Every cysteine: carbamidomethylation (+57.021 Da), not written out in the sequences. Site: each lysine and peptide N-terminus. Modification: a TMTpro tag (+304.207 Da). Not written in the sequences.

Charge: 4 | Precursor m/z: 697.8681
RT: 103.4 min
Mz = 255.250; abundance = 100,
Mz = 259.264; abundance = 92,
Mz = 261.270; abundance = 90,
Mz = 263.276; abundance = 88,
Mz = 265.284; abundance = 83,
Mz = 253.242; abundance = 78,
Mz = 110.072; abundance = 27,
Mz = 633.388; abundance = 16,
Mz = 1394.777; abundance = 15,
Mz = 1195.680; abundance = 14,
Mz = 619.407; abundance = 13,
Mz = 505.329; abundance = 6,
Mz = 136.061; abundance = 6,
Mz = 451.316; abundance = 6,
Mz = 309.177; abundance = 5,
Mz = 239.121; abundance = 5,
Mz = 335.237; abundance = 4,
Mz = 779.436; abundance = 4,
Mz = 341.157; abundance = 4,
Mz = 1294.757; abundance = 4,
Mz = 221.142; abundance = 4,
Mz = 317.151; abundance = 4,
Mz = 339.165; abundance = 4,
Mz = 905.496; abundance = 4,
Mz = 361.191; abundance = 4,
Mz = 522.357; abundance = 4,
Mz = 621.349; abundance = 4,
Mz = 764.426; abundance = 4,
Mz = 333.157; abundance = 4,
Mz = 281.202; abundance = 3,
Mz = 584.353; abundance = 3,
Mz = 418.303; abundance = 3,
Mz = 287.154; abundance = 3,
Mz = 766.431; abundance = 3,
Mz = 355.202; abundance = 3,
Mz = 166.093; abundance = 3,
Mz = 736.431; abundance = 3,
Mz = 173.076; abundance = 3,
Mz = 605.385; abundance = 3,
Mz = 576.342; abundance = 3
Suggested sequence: ISQMTNLQELHLCHCPAK
Match confidence: 0.90
Calculated mass: 2787.4479 Da
Explained intensity: 12%
Cleavages seen: 8 of 17
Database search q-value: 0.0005
Order not shown by the fragments: T5-H14
Ions assigned: 110.07: imm H | 418.30: b_1+ | 451.32: y_1+ | 505.33: b_2+ | 522.36: y_2+ | 605.39: a_3+ | 619.41: y_3+ | 633.39: b_3+ | 736.43: a_4+ | 764.43: b_4+ | 779.44: y_4+

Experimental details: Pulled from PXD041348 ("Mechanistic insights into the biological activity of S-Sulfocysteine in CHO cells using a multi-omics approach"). Species sampled: Cricetulus griseus. Sample conditions: run type: fraction series; strain: CHO-K1 GS; material: cells; extract: tryptic peptides, high pH reversed-phase fraction; fraction: fraction 4. The protease here was trypsin. Instrument = timsTOF Pro.